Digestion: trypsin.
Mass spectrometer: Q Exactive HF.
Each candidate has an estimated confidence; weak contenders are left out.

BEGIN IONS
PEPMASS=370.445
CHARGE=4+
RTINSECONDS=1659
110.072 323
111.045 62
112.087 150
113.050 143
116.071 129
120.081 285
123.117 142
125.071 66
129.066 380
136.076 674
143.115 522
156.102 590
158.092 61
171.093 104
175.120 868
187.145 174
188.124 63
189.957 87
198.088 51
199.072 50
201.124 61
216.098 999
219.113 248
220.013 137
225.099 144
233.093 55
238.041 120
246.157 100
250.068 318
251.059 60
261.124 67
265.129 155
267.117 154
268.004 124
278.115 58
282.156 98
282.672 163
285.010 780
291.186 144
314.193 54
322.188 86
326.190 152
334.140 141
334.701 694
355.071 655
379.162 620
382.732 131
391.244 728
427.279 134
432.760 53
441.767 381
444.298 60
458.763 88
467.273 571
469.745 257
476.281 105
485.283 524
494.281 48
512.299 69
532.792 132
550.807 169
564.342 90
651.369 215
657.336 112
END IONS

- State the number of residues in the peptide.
  Residues: 12.

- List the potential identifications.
  TNYMSTLSHLRR (0.99)

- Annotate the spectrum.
  immonium H: 110.072
immonium R-NH3: 112.087
immonium Y: 136.076
y1-NH3: 158.092
y1: 175.120
b2-H2O: 198.088
b2-NH3: 199.072
internal LS: 201.124
b2: 216.098
internal SH: 225.099
internal NY: 278.115
y4-NH3(2+): 282.672
y4(2+): 291.186
y2-NH3: 314.193
y5-NH3(2+): 326.190
y5(2+): 334.701
b3: 379.162
y6-NH3(2+): 382.732
y6(2+): 391.244
y3-NH3: 427.279
y7-H2O(2+): 432.760
y7(2+): 441.767
y8-H2O(2+): 476.281
y8(2+): 485.283
internal SHLR: 494.281
y9(2+): 550.807
y4-NH3: 564.342
y5-NH3: 651.369

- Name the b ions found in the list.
  b2 and b3.

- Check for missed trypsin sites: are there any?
  Yes: after R11 (1 in all).